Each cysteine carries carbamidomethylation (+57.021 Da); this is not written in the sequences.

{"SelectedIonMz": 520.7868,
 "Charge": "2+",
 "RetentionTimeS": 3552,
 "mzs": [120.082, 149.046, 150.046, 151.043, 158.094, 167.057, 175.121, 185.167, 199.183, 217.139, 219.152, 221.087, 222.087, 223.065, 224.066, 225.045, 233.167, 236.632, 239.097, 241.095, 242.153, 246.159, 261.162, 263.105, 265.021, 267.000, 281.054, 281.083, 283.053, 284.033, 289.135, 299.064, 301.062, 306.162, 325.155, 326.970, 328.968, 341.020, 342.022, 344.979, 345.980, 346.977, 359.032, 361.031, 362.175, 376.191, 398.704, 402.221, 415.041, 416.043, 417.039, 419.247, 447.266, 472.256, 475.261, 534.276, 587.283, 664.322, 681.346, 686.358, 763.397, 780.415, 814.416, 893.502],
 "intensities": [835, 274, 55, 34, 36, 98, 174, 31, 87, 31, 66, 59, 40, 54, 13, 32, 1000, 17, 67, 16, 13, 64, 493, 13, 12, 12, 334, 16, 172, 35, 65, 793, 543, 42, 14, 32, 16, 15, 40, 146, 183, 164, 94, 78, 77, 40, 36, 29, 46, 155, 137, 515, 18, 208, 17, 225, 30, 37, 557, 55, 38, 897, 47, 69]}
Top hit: FLVFDLMR
Reliability: 99%
Alternatives: none
Mods: none
Molecular formula: C50H77N11O11S
Share of listed intensity explained: 53%
Fragment annotation: imm(F) at 120.082, y1-NH3 at 158.094, y1 at 175.121, a2 at 233.167, b2 at 261.162, int FD at 263.105, y2-NH3 at 289.135, y2 at 306.162, int VFD at 362.175, int FDL at 376.191, y3-NH3 at 402.221, y3 at 419.247, int LVFD at 475.261, y4 at 534.276, y5-NH3 at 664.322, y5 at 681.346, y6 at 780.415, y7 at 893.502

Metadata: The analysed material came from Homo sapiens. Ion dissociation was performed by HCD.